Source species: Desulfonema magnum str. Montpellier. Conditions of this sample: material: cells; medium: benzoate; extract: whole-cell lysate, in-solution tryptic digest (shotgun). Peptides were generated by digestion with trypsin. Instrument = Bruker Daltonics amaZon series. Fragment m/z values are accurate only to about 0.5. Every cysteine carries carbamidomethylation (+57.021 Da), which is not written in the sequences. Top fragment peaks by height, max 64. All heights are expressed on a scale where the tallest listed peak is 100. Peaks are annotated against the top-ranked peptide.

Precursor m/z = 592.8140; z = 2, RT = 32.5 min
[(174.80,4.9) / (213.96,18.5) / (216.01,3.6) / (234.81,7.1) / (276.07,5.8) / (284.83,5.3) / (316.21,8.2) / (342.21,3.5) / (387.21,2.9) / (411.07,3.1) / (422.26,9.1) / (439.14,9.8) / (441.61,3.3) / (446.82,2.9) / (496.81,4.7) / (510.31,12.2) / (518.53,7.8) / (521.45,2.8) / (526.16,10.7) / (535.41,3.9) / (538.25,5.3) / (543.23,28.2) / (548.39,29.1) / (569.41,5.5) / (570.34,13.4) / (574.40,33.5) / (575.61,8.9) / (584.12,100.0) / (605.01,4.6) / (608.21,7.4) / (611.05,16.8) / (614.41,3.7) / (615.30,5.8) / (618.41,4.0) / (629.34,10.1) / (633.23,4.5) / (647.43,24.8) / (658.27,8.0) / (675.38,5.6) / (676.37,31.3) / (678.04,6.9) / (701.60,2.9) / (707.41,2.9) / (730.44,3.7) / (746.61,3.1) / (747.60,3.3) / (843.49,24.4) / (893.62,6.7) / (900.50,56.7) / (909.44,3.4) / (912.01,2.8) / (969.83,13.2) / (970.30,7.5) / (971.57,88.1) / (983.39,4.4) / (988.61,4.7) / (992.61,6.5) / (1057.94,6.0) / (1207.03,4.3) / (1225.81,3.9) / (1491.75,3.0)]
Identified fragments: 276.07: y2 +TR | 510.31: y4 +AY | 647.43: y5 +H | 843.49: y7 +PV | 900.50: y8 +G | 971.57: y9 +A | 543.23: y10(2+) +N | 213.96: b2 +VN | 342.21: b4 +AG | 538.25: b6 +PV | 675.38: b7 +H | 909.44: b9 +AY | 629.34: y5-H2O | 521.45: b6-NH3 | 658.27: b7-NH3 | 992.61: b10-H2O | 439.14: y3 or b5 | 584.12: prec-H2O(2+)
Rank 1: VNAGPVHAYTR, probability 0.99
Calculated monoisotopic mass: 1183.6098 Da
Mass error: +3.1 ppm
Intensity explained: 56%
Bonds covered: 7 of 10
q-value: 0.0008
Protein: 3-dehydroquinate synthase (aroB1, A0A975BLL5)
Position in protein: 214-224
Taxon: Desulfonema magnum